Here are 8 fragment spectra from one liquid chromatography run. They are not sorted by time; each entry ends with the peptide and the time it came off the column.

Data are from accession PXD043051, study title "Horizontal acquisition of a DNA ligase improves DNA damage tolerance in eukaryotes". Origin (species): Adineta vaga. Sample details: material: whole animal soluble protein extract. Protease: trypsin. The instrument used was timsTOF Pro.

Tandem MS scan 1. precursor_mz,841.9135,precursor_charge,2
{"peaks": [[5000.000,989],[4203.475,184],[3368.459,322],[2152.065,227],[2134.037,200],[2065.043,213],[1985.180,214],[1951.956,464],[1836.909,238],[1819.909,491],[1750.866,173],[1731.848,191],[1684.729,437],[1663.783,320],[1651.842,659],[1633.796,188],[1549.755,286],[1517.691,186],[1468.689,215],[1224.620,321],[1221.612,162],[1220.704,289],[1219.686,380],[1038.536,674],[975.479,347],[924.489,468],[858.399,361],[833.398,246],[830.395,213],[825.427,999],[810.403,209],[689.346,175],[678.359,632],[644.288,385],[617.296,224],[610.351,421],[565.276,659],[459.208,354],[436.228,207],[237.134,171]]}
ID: TLDEWNVFIENFR (prob. 99%)
Annotation:
m/z 825.427: y6
m/z 1038.536: y8
m/z 565.276: y4
m/z 678.359: y5
m/z 924.489: y7
m/z 858.399: b7
m/z 459.208: b4
m/z 1224.620: y9
m/z 833.398: parent-NH3^2
m/z 1468.689: y11
m/z 436.228: y3
Eluted at 90.4 min

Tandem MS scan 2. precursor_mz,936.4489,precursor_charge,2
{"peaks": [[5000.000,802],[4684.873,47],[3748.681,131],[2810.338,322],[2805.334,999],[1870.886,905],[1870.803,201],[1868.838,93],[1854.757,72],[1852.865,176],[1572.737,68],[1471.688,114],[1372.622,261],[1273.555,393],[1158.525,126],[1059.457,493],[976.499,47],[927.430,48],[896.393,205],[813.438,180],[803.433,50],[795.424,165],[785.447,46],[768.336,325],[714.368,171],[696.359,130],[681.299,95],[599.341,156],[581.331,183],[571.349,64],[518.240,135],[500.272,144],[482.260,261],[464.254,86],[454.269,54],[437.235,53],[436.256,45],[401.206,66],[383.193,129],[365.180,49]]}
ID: EGLTVVDVYQSYGGPC(+57.02)K (prob. 99%)
Annotation:
m/z 1059.457: y9
m/z 1273.555: y11
m/z 768.336: y7
m/z 1372.622: y12
m/z 482.260: b5-H2O
m/z 896.393: y8
m/z 581.331: b6-H2O
m/z 813.438: b8
m/z 714.368: b7
m/z 795.424: b8-H2O
m/z 599.341: b6
m/z 500.272: b5
m/z 518.240: y5
m/z 696.359: b7-H2O
m/z 383.193: b4-H2O
m/z 1158.525: y10
m/z 1471.688: y13
m/z 681.299: y6
m/z 1572.737: y14
m/z 401.206: b4
m/z 571.349: a6
m/z 976.499: b9
m/z 785.447: a8
Eluted at 65.0 min

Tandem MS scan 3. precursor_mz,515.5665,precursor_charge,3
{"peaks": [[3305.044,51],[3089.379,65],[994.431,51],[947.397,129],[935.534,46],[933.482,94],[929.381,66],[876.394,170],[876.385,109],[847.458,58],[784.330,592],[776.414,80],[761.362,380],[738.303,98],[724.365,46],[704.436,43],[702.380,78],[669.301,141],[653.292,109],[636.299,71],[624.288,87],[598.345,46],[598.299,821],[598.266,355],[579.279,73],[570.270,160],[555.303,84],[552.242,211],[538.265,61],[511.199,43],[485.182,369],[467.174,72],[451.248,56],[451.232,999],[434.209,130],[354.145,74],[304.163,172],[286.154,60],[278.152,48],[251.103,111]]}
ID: MTHDIADYFFER (prob. 99%)
Annotation:
m/z 451.232: y3
m/z 598.299: y4
m/z 784.330: b7
m/z 761.362: y5
m/z 485.182: b4
m/z 598.266: b5
m/z 304.163: y2
m/z 570.270: a5
m/z 669.301: b6
m/z 434.209: y3-NH3
m/z 947.397: b8
m/z 876.385: y6
m/z 467.174: b4-H2O
m/z 929.381: b8-H2O
m/z 286.154: y2-H2O
Eluted at 64.2 min

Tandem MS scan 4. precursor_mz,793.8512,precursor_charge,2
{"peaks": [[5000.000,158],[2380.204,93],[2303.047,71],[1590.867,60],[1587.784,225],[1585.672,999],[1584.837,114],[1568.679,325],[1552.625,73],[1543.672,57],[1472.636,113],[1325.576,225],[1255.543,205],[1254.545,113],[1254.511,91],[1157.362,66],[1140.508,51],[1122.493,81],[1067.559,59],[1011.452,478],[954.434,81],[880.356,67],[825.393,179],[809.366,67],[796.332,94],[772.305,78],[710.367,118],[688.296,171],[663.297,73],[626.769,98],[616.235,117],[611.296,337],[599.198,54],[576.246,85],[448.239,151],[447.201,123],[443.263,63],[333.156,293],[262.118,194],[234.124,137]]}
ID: NFADEGQDVYLC(+57.02)R (prob. 99%)
Annotation:
m/z 611.296: y4
m/z 333.156: b3
m/z 1325.576: y11
m/z 262.118: b2
m/z 825.393: y6
m/z 448.239: y3
m/z 234.124: a2
m/z 710.367: y5
m/z 616.235: b6-H2O
m/z 1254.545: y10
m/z 1472.636: y12
m/z 1122.493: y9-NH3
m/z 663.297: y11^2
Eluted at 45.5 min

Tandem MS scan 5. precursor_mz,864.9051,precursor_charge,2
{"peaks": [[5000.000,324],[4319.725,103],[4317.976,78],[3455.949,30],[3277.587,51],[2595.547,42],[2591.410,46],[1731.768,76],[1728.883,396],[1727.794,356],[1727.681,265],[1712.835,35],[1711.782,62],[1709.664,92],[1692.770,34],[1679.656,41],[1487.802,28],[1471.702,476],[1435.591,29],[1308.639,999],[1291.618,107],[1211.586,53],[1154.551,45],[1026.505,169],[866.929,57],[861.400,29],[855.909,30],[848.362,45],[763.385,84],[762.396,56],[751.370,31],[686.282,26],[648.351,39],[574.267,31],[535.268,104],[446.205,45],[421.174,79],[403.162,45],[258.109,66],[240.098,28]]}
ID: EQYPGQYTNISC(+57.02)LR (prob. 99%)
Annotation:
m/z 1308.639: y11
m/z 1471.702: y12
m/z 1026.505: y8
m/z 1291.618: y11-NH3
m/z 535.268: y4
m/z 421.174: b3
m/z 258.109: b2
m/z 762.396: y6
m/z 1211.586: y10
m/z 403.162: b3-H2O
m/z 848.362: b7-H2O
m/z 446.205: internal QYPG
m/z 648.351: y5
m/z 240.098: b2-H2O
m/z 686.282: b6-NH3
Eluted at 47.3 min

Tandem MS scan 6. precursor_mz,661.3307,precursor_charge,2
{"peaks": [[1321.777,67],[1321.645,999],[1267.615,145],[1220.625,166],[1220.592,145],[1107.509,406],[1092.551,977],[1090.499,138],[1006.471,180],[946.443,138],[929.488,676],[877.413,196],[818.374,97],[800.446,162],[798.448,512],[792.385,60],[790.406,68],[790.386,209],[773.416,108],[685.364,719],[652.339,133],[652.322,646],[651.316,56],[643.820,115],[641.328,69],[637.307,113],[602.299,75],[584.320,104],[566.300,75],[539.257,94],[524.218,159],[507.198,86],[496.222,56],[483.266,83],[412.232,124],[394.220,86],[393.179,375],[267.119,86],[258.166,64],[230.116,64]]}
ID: TQYMITTAHQK (prob. 99%)
Annotation:
m/z 1092.551: y9
m/z 685.364: y6
m/z 929.488: y8
m/z 652.322: parent-H2O^2
m/z 798.448: y7
m/z 393.179: b3
m/z 1220.625: y10
m/z 524.218: b4
m/z 412.232: y3
m/z 637.307: b5
m/z 584.320: y5
m/z 394.220: y3-H2O
m/z 507.198: b4-NH3
m/z 483.266: y4
m/z 566.300: y5-H2O
m/z 602.299: y10-NH3^2
m/z 230.116: b2
m/z 496.222: a4
Eluted at 13.9 min

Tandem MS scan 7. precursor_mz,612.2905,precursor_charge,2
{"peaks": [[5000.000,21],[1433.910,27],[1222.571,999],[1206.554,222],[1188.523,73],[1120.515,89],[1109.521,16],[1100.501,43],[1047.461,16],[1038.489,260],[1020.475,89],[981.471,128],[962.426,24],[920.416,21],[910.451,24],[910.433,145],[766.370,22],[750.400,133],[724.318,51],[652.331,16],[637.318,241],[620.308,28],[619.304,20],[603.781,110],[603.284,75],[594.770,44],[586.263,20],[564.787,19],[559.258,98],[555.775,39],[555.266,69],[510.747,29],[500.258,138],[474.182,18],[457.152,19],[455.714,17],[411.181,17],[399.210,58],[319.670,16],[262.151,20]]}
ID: NAGAC(+57.02)IHTHSR (prob. 99%)
Annotation:
m/z 1038.489: y9
m/z 637.318: y5
m/z 910.433: y7
m/z 500.258: y4
m/z 750.400: y6
m/z 981.471: y8
m/z 603.781: parent-NH3^2
m/z 1020.475: y9-H2O
m/z 603.284: parent-H2O^2
m/z 555.266: y10^2
m/z 399.210: y3
m/z 724.318: b7
m/z 510.747: y9-H2O^2
m/z 962.426: b9
m/z 619.304: y5-H2O
m/z 262.151: y2
m/z 457.152: b5-NH3
m/z 474.182: b5
m/z 455.714: y7^2
m/z 411.181: internal C(+57.02)IH
m/z 1109.521: y10
Eluted at 0.2 min

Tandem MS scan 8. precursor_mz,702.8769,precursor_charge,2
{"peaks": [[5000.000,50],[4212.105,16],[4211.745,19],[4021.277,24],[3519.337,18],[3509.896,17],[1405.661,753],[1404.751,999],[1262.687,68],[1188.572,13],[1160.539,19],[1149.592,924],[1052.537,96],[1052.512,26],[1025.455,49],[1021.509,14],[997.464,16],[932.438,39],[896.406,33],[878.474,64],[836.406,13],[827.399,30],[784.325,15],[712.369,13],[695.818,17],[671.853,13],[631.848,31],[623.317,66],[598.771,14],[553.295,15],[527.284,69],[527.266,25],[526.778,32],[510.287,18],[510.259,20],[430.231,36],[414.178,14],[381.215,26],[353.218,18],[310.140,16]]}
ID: AALPPKDANPPDAK (prob. 99%)
Annotation:
m/z 1404.751: parent
m/z 1149.592: y11
m/z 1052.537: y10
m/z 527.284: y5
m/z 1262.687: y12
m/z 623.317: y6-H2O
m/z 878.474: b9
m/z 430.231: y4
m/z 526.778: y10^2
m/z 631.848: y12^2
m/z 827.399: y8
m/z 510.259: y5-NH3
m/z 353.218: b4
m/z 310.140: internal PPD
m/z 712.369: y7
Eluted at 17.0 min